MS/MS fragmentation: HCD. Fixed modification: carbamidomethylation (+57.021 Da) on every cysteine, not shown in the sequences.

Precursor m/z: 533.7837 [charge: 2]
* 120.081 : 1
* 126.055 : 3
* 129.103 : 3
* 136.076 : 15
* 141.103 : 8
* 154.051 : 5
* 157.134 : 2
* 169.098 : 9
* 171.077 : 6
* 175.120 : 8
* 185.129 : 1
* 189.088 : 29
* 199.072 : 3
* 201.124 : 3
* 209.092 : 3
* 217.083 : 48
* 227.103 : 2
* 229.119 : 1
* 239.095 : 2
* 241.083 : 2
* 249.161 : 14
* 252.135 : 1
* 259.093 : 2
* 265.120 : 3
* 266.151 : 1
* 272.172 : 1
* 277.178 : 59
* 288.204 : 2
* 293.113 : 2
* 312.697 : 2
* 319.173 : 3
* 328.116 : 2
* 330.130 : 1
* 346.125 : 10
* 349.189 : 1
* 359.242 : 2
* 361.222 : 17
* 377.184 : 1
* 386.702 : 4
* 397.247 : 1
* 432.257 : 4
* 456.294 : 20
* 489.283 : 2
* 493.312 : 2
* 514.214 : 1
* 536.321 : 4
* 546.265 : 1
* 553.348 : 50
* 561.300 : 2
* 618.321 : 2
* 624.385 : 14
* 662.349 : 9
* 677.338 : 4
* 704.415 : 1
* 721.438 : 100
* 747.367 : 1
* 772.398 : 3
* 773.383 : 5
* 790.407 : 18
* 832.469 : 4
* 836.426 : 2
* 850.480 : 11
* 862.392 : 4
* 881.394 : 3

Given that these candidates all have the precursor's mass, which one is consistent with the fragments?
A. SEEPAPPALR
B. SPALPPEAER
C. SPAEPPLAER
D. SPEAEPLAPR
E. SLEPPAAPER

Best fit: A
Tally of matched b and y ions: 14 for A, 1 for B, 1 for C, 6 for D and 2 for E.

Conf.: 0.99
Annotated peaks: y1+ = 175.120 | y2+ = 288.204 | y3+ = 359.242 | y4+ = 456.294 | y5+ = 553.348 | y5++ = 277.178 | y6+ = 624.385 | y6++ = 312.697 | y7+ = 721.438 | y7++ = 361.222 | y8+ = 850.480 | b2+ = 217.083 | b3+ = 346.125 | b5+ = 514.214 | y5-NH3+ = 536.321 | y7-NH3+ = 704.415 | y8-H2O+ = 832.469 | b2-H2O+ = 199.072 | b3-H2O+ = 328.116 | a2+ = 189.088 | int PA-CO = 141.103 | int AL-CO = 157.134 | int PA = 169.098 | int AL = 185.129 | int EP-H2O = 209.092 | int EP = 227.103 | int EE-H2O = 241.083 | int EE = 259.093 | int PAP = 266.151